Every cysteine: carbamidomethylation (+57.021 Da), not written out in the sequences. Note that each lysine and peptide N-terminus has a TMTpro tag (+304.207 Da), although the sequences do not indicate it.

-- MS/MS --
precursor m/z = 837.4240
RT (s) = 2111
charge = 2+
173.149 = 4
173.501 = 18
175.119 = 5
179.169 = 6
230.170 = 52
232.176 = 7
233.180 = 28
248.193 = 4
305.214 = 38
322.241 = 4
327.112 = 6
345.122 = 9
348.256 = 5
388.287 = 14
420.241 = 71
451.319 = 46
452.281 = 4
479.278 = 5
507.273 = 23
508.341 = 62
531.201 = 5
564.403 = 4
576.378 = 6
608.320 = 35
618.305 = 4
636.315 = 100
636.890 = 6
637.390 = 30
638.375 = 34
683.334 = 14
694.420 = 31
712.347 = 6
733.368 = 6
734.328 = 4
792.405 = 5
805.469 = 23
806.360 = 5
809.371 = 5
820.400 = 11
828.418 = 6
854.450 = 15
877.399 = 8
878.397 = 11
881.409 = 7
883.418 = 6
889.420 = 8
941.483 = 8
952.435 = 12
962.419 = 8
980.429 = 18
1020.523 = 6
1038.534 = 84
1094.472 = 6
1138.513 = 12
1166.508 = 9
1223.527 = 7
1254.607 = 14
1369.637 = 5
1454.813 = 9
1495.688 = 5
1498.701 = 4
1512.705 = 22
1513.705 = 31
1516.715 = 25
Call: DSEPSCWGK, almost certain, 99%
Modified residues: only the fixed ones; Formula: C60[13C]14H114N14[15N]4O23S; Explained intensity: 60%; Precursor neutral mass: 1672.833 Da
Peak annotations: y1 451.319, y2 508.341, y3 694.420, y4 854.450, y5 941.483, y6 1038.534, y8 1254.607, b1 420.241, b2 507.273, b3 636.315, b4 733.368, b5 820.400, b6 980.429, b7 1166.508, b8 1223.527, y6-H2O 1020.523, b3-H2O 618.305, b6-H2O 962.419, a2 479.278, a3 608.320, a5 792.405, a6 952.435, a7 1138.513, precursor-H2O(2+) 828.418, internal PSC-H2O 327.112, internal PSC 345.122, internal PSCW 531.201, intact tag 305.214

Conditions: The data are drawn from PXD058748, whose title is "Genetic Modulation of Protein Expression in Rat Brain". The biological material was derived from Rattus norvegicus. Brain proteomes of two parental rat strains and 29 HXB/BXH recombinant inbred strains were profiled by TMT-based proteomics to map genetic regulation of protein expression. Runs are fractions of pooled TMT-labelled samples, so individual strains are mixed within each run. Sample details: material: whole brain. Protein digestion was performed with trypsin. Measured on Orbitrap Fusion (HCD).